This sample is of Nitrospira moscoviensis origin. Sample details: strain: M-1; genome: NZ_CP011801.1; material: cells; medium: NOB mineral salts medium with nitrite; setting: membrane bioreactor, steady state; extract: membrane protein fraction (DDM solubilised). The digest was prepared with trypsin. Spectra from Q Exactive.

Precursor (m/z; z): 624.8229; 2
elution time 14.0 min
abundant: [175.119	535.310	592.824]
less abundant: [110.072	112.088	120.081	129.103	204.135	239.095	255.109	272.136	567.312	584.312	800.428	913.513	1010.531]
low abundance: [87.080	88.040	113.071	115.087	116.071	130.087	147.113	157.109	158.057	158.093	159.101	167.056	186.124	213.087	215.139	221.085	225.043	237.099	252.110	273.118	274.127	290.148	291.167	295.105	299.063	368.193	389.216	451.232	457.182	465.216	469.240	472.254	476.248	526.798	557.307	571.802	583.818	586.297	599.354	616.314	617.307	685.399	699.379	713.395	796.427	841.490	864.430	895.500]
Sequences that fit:
- DRLTINM(ox)VDR	0.99
Modified residues: oxidation on M7; Formula: C50H89N17O18S; Backbone bonds with an ion: 8 of 9; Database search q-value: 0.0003; Neutral mass: 1247.631 Da; Order not fixed by the main ion series: T4-I5
Peak identities: a1+ (88.040) | imm. R-NH3 (112.088) | y1-H2O+ (157.109) | y1-NH3+ (158.093) | y1+ (175.119) | b2-NH3+ (255.109) | b2+ (272.136) | y2-NH3+ (273.118) | y2+ (290.148) | b3-NH3+ (368.193) | y3+ (389.216) | b4-NH3+ (469.240) | y4-CH4SO+ (472.254) | y9-CH4SO++ (535.310) | y9++ (567.312) | y5-CH4SO+ (586.297) | precursor-CH4SO++ (592.824) | b5+ (599.354) | precursor-NH3++ (616.314) | a6+ (685.399) | y6-CH4SO+ (699.379) | b6+ (713.395) | y7-CH4SO+ (800.428) | y7+ (864.430) | b8-CH4SO+ (895.500) | y8-CH4SO+ (913.513) | b9-CH4SO+ (1010.531)